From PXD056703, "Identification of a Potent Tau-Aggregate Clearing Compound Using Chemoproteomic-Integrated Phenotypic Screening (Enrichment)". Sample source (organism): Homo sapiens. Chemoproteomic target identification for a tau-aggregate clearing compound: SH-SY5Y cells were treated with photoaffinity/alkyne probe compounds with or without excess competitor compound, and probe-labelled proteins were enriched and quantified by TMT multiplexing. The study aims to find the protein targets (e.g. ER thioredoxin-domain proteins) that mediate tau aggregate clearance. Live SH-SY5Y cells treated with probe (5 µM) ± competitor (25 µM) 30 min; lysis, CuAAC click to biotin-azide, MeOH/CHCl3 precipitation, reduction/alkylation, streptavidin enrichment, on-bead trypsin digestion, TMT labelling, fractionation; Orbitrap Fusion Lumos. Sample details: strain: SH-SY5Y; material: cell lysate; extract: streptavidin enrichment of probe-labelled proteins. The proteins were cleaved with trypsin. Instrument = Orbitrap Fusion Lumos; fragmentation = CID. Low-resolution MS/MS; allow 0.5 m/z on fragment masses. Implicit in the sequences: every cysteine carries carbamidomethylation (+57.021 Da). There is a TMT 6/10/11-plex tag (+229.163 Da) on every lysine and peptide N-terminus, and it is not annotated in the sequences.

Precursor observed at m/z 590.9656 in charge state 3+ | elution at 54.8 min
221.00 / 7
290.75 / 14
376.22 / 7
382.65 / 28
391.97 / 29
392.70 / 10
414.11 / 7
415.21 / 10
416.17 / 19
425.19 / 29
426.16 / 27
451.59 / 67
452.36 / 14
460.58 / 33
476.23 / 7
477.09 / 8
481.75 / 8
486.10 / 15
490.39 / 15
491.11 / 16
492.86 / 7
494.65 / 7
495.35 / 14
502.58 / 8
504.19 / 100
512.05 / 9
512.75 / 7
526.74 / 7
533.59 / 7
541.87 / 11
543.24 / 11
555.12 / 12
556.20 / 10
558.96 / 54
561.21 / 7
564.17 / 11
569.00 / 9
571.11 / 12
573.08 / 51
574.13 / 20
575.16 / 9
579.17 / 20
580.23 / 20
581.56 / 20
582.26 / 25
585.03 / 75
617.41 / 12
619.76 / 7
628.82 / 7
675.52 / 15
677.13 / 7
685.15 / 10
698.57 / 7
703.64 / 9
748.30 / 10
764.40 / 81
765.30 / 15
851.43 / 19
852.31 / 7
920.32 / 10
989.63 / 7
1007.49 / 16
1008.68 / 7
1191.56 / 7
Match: AGQMMTASPSPGPGPR
ID confidence: fairly high
Calculated monoisotopic mass: 1769.8756 Da
Matched intensity: 39%
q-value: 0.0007
Source protein: Synaptopodin (SYNPO, Q8N3V7)
Precursor neutral mass: 1769.875 Da
Order not fixed by the main ion series: A1-Q3, T6-A7, P9-S10, P11-R16
Peaks accounted for:
221.00 / 7 <?>
290.75 / 14 <y6^2>
376.22 / 7 <?>
382.65 / 28 <y8^2>
391.97 / 29 <?>
392.70 / 10 <?>
414.11 / 7 <?>
415.21 / 10 <?>
416.17 / 19 <?>
425.19 / 29 <?>
426.16 / 27 <?>
451.59 / 67 <?>
452.36 / 14 <?>
460.58 / 33 <?>
476.23 / 7 <?>
477.09 / 8 <?>
481.75 / 8 <?>
486.10 / 15 <b3>
490.39 / 15 <?>
491.11 / 16 <?>
492.86 / 7 <?>
494.65 / 7 <?>
495.35 / 14 <b8-H2O^2>
502.58 / 8 <?>
504.19 / 100 <b8^2>
512.05 / 9 <?>
512.75 / 7 <y11^2>
526.74 / 7 <?>
533.59 / 7 <?>
541.87 / 11 <?>
543.24 / 11 <?>
555.12 / 12 <?>
556.20 / 10 <?>
558.96 / 54 <?>
561.21 / 7 <?>
564.17 / 11 <?>
569.00 / 9 <?>
571.11 / 12 <?>
573.08 / 51 <?>
574.13 / 20 <?>
575.16 / 9 <?>
579.17 / 20 <?>
580.23 / 20 <y6>
581.56 / 20 <?>
582.26 / 25 <?>
585.03 / 75 <prec-H2O^3>
617.41 / 12 <b4>
619.76 / 7 <?>
628.82 / 7 <?>
675.52 / 15 <?>
677.13 / 7 <?>
685.15 / 10 <?>
698.57 / 7 <?>
703.64 / 9 <?>
748.30 / 10 <b5>
764.40 / 81 <y8>
765.30 / 15 <y8 isotope>
851.43 / 19 <y9>
852.31 / 7 <y9 isotope>
920.32 / 10 <b7>
989.63 / 7 <?>
1007.49 / 16 <b8>
1008.68 / 7 <b8 isotope>
1191.56 / 7 <b10>